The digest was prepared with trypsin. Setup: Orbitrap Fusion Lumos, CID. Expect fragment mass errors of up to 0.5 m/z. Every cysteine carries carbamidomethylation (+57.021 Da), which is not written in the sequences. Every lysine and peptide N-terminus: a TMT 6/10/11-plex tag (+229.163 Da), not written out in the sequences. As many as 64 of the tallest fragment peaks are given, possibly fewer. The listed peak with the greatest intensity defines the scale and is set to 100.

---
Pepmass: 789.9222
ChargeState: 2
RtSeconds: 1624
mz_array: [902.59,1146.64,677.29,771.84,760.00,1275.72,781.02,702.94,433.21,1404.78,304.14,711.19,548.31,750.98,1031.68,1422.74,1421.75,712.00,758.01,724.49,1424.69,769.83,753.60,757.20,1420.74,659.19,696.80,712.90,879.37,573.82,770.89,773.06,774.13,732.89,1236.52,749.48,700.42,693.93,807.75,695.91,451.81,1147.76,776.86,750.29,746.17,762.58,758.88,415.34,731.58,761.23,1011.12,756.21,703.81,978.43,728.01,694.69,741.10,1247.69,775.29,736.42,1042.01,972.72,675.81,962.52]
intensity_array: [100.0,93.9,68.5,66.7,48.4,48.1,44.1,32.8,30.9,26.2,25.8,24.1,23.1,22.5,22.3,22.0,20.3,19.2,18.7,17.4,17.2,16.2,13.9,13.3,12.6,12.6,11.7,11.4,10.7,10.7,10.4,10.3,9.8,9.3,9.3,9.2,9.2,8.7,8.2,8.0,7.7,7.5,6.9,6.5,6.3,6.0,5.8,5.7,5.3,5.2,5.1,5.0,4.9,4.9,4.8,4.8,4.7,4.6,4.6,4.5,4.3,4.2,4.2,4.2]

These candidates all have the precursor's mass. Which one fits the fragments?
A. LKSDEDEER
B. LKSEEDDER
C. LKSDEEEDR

Selected: A, LKSDEDEER. Ion matches (b and y): 15 for A, 7 for B and 10 for C.

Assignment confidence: 0.99
Peak labels: y2 at 304.14, y3-H2O at 415.34, y3 at 433.21, b4++ at 451.81, y4 at 548.31, b6++ at 573.82, y5-H2O at 659.19, y5 at 677.29, b2 at 700.42, b8++ at 702.94, p-H2O++ at 781.02, y7 at 879.37, b4 at 902.59, b5 at 1031.68, b6 at 1146.64, b6 isotope at 1147.76, y8 at 1236.52, a7 at 1247.69, b7 at 1275.72, b8 at 1404.78